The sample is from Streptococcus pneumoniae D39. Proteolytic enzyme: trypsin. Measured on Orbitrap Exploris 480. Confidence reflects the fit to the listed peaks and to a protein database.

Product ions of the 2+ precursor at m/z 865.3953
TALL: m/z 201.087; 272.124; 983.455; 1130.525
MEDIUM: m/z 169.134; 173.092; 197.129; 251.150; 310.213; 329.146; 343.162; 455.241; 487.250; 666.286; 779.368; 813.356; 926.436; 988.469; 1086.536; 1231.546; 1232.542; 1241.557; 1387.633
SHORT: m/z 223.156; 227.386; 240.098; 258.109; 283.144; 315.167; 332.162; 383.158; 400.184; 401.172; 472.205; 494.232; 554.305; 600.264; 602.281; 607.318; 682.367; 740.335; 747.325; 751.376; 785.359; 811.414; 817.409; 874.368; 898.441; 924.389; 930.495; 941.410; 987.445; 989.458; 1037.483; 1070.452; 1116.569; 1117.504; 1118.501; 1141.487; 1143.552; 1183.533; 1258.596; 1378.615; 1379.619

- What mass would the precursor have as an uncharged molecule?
  Evaluating 2 × (m/z − 1.00728) gives 1728.776 Da.

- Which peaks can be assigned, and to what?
  455.241  y3 +HIW
554.305  y4 +V
682.367  y5 +Q
811.414  y6 +E
926.436  y7 +D
983.455  y8 +G
1130.525  y9 +F
1258.596  y10 +Q
1387.633  y11 +E
201.087  b2 +AE
272.124  b3 +A
343.162  b4 +A
472.205  b5 +E
600.264  b6 +Q
747.325  b7 +F
1241.557  y10-NH3
173.092  a2
315.167  a4
223.156  internal HI-CO
240.098  internal EQ-H2O
251.150  internal HI
258.109  internal EQ
329.146  internal AEQ
400.184  internal AAEQ
494.232  internal EQVH

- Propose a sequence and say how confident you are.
  AEAAEQFGDEQVHIW
Assignment confidence: firm

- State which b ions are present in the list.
  b2, b3, b4, b5, b6 and b7.

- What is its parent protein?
  2,3-bisphosphoglycerate-dependent phosphoglycerate mutase (gpmA, Q04JB4), residues 99 to 113.

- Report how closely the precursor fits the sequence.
  Using the theoretical m/z of 865.3945, one obtains an error of +1.0 ppm.

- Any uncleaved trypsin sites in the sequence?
  Missed cleavages: none.